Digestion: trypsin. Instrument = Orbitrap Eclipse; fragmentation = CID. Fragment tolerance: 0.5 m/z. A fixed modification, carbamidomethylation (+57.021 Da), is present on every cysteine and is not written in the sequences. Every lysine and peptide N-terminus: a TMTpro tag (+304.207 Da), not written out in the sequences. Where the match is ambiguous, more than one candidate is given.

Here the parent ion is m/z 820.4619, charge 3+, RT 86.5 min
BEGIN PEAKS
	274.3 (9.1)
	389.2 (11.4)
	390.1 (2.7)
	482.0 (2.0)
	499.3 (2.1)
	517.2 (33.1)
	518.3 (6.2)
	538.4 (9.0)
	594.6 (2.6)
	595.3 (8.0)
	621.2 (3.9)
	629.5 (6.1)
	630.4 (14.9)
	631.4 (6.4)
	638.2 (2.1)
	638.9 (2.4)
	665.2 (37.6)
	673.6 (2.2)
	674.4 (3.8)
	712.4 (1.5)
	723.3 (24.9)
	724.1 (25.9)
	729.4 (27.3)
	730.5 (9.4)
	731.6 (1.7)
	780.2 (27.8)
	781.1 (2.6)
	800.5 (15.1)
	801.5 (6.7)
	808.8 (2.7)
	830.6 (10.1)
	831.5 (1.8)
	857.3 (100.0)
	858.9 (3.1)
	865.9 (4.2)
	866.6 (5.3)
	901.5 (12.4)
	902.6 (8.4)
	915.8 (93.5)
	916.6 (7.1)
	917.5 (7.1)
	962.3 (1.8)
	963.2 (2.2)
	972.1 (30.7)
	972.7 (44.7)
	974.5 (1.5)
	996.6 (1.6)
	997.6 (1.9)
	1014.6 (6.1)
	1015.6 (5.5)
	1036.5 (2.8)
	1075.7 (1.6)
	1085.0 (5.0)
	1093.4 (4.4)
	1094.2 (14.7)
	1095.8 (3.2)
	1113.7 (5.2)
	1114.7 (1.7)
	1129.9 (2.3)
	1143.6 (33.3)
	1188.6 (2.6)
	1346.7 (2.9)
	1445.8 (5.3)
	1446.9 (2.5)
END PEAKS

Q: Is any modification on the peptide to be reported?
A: Modifications to report: none.

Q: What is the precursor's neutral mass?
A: Neutral mass = 3 × (m/z − 1.00728) = 2458.364 Da.

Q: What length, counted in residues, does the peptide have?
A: Residues: 20.

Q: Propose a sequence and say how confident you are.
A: NTTPDELLSAVLTAVLQDVR (confident, 99%)

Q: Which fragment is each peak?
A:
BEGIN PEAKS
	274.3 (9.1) [y2]
	389.2 (11.4) [y3]
	390.1 (2.7) [y3 M+1]
	482.0 (2.0) [?]
	499.3 (2.1) [y4-H2O]
	517.2 (33.1) [y4]
	518.3 (6.2) [y4 M+1]
	538.4 (9.0) [b7^2+]
	594.6 (2.6) [?]
	595.3 (8.0) [?]
	621.2 (3.9) [b3]
	629.5 (6.1) [?]
	630.4 (14.9) [y5]
	631.4 (6.4) [y5 M+1]
	638.2 (2.1) [?]
	638.9 (2.4) [?]
	665.2 (37.6) [b10-H2O^2+]
	673.6 (2.2) [?]
	674.4 (3.8) [?]
	712.4 (1.5) [?]
	723.3 (24.9) [b11^2+]
	724.1 (25.9) [?]
	729.4 (27.3) [y6]
	730.5 (9.4) [y6 M+1]
	731.6 (1.7) [?]
	780.2 (27.8) [b12^2+]
	781.1 (2.6) [?]
	800.5 (15.1) [y7]
	801.5 (6.7) [y7 M+1]
	808.8 (2.7) [?]
	830.6 (10.1) [b13^2+]
	831.5 (1.8) [?]
	857.3 (100.0) [b14-H2O^2+]
	858.9 (3.1) [?]
	865.9 (4.2) [b14^2+]
	866.6 (5.3) [?]
	901.5 (12.4) [y8]
	902.6 (8.4) [y8 M+1]
	915.8 (93.5) [b15^2+]
	916.6 (7.1) [?]
	917.5 (7.1) [?]
	962.3 (1.8) [?]
	963.2 (2.2) [?]
	972.1 (30.7) [b16^2+]
	972.7 (44.7) [?]
	974.5 (1.5) [?]
	996.6 (1.6) [?]
	997.6 (1.9) [?]
	1014.6 (6.1) [y9]
	1015.6 (5.5) [?]
	1036.5 (2.8) [?]
	1075.7 (1.6) [?]
	1085.0 (5.0) [?]
	1093.4 (4.4) [?]
	1094.2 (14.7) [?]
	1095.8 (3.2) [?]
	1113.7 (5.2) [y10]
	1114.7 (1.7) [y10 M+1]
	1129.9 (2.3) [?]
	1143.6 (33.3) [b19^2+]
	1188.6 (2.6) [b8]
	1346.7 (2.9) [b10]
	1445.8 (5.3) [b11]
	1446.9 (2.5) [b11 M+1]
END PEAKS

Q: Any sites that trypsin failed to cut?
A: Count: 0.

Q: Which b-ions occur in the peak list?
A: b3, b7, b8, b10, b11, b12, b13, b14, b15, b16 and b19.

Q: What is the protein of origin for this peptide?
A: 3-ketoacyl-CoA thiolase A, peroxisomal (Acaa1a, Q921H8), residues 58 to 77.

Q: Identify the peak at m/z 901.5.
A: The peak at m/z 901.5 is assigned to y8, which represents the last 8 residues (TAVLQDVR), charge 1+.